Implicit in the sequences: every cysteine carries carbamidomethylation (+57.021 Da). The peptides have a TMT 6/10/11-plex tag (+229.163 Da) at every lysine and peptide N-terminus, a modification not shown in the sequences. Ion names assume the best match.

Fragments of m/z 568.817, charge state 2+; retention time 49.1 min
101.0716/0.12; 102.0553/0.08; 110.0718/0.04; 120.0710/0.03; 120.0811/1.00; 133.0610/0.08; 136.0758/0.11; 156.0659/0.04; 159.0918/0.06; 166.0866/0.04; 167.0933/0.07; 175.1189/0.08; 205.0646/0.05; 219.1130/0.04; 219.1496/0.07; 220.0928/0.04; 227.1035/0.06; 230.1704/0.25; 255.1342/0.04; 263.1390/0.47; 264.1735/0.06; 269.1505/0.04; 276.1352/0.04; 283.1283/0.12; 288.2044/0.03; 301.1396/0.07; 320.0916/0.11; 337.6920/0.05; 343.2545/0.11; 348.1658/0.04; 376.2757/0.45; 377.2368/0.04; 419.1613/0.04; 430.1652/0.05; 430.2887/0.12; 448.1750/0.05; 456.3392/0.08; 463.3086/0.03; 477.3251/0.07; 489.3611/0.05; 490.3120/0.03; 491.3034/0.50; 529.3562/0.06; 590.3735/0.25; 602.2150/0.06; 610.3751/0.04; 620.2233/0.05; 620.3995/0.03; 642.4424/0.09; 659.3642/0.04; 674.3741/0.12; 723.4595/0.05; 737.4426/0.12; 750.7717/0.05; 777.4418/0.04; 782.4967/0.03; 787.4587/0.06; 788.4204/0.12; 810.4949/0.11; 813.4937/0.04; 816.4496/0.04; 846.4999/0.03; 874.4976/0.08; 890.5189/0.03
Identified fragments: 120.08 imm F, 166.09 y1, 230.17 intact tag, 263.14 y2, 343.25 b1, 430.29 b2, 610.38 b4-CH4SO, 674.37 b4, 723.46 b5-CH4SO, 787.46 b5, 810.49 b6-CH4SO, 846.50 a6, 874.50 b6
Candidate: ISPM[+15.9949]LSPF
Conf.: 95%
Other contenders: none in contention
PTMs: oxidation on M4; Chemical formula: C50[13C]4H86N9[15N]O14S; Theoretical neutral mass: 1135.6150 Da; Bonds covered: 6 of 7; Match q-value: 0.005; Species: Rattus norvegicus; Peptide ends: one end was not made by the enzyme; Residues the ladder does not order: P3-M4

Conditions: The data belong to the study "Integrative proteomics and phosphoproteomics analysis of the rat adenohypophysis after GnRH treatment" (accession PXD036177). Organism: Rattus norvegicus. Sample details: material: adenohypophysis; multiplexed conditions: negative control and GnRH (gonadorelin) treated. Digest: trypsin. The instrument was Q Exactive HF, and the fragmentation method was HCD.